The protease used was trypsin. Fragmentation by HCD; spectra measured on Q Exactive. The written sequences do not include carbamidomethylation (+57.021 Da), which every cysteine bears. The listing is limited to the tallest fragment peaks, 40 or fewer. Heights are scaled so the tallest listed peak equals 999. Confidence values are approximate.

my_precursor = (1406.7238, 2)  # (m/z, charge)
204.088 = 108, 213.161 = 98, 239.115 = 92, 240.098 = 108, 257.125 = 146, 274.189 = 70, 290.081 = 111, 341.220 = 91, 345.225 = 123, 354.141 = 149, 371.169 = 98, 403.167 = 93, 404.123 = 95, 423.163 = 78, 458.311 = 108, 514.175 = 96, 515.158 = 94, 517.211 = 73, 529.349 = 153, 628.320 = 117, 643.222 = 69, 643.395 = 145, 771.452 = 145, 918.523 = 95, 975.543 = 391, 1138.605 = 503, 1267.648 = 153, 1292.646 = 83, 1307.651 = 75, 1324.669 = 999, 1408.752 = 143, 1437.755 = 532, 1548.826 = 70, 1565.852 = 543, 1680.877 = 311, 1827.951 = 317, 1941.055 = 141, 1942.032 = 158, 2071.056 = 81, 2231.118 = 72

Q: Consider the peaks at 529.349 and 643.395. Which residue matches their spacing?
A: Taking the difference yields 114.046, in agreement with asparagine (N), residue mass 114.043.

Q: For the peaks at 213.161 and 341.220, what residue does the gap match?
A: The interval measures 128.059 and matches glutamine (Q), residue mass 128.059.

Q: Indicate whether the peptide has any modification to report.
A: Negative.

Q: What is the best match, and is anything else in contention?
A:
- LVQQNCELFDKLGEYGFQNALAVR	almost certain, 99%

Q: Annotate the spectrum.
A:
213.161  b2
257.125  internal QQ
274.189  y2
290.081  internal CE
341.220  b3
345.225  y3
371.169  internal QQN
403.167  internal CEL
404.123  internal NCE
458.311  y4
517.211  internal NCEL
529.349  y5
643.395  y6
771.452  y7
918.523  y8
975.543  y9
1138.605  y10
1267.648  y11
1307.651  y12-17
1324.669  y12
1437.755  y13
1548.826  y14-17
1565.852  y14
1680.877  y15
1827.951  y16

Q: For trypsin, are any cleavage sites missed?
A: It contains 1, located after K11.

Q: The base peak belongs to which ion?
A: Identity of m/z 1324.669: y12 - the last 12 residues (GEYGFQNALAVR), charge 1+.

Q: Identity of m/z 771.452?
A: The identity of the m/z 771.452 peak is y7: the last 7 residues (QNALAVR), charge 1+.

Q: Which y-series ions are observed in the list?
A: y2, y3, y4, y5, y6, y7, y8, y9, y10, y11, y12, y13, y14, y15 and y16.